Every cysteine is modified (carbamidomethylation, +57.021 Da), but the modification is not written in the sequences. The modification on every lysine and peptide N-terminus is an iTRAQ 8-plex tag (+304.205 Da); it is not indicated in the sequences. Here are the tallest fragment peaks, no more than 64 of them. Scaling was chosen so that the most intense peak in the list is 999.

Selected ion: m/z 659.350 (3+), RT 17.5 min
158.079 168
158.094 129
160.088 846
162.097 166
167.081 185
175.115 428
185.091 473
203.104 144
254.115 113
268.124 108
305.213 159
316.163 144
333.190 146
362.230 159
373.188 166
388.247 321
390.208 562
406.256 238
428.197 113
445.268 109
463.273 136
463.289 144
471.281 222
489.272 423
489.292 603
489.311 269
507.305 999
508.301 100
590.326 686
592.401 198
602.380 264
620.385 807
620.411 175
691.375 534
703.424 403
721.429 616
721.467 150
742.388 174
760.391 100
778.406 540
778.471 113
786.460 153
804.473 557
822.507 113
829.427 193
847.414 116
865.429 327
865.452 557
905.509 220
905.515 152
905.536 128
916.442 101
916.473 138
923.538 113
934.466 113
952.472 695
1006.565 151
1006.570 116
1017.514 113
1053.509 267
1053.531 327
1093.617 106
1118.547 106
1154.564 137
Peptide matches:
* TTITTTTSSSTTVGSAR, probability 99%
Elemental formula: C73[13C]7H142N23[15N]O33; Theoretical neutral mass: 1975.0376 Da; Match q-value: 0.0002; Protein: Myeloid-associated differentiation marker (Myadm, O35682); Position in protein: 8-24; Precursor neutral mass: 1975.028 Da; Order taken from the database: S15-A16
Fragment ions:
158.079 168 unknown
158.094 129 y1-NH3
160.088 846 unknown
162.097 166 unknown
167.081 185 unknown
175.115 428 y1
185.091 473 unknown
203.104 144 unknown
254.115 113 unknown
268.124 108 unknown
305.213 159 intact tag
316.163 144 y3-NH3
333.190 146 y3
362.230 159 unknown
373.188 166 y4-NH3
388.247 321 unknown
390.208 562 y4
406.256 238 b1
428.197 113 unknown
445.268 109 unknown
463.273 136 unknown
463.289 144 unknown
471.281 222 unknown
489.272 423 y5
489.292 603 b2-H2O
489.311 269 unknown
507.305 999 b2
508.301 100 unknown
590.326 686 y6
592.401 198 a3
602.380 264 b3-H2O
620.385 807 b3
620.411 175 unknown
691.375 534 y7
703.424 403 b4-H2O
721.429 616 b4
721.467 150 unknown
742.388 174 unknown
760.391 100 y8-H2O
778.406 540 y8
778.471 113 unknown
786.460 153 unknown
804.473 557 b5-H2O
822.507 113 unknown
829.427 193 unknown
847.414 116 y9-H2O
865.429 327 y9
865.452 557 unknown
905.509 220 unknown
905.515 152 b6-H2O
905.536 128 unknown
916.442 101 unknown
916.473 138 unknown
923.538 113 b6
934.466 113 y10-H2O
952.472 695 y10
1006.565 151 unknown
1006.570 116 b7-H2O
1017.514 113 unknown
1053.509 267 y11
1053.531 327 unknown
1093.617 106 b8-H2O
1118.547 106 unknown
1154.564 137 y12

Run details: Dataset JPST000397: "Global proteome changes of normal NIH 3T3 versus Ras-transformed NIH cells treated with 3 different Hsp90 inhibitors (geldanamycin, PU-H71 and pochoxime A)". Sampled organism(s): Mus musculus. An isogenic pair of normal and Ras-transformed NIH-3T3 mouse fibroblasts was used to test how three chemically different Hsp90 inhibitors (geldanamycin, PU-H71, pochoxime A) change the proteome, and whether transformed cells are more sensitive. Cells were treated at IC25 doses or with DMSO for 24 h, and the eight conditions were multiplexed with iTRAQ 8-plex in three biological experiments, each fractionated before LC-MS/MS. The sample: material: cultured fibroblast cells; time: 24 h treatment; medium: DMEM with 10% fetal bovine serum; mixed in run: normal NIH-3T3 and Ras-transformed NIH-3T3 cells treated with vehicle (DMSO), geldanamycin, PU-H71 or pochoxime A. Protein digestion was performed with trypsin. The peptides were measured on TripleTOF 5600.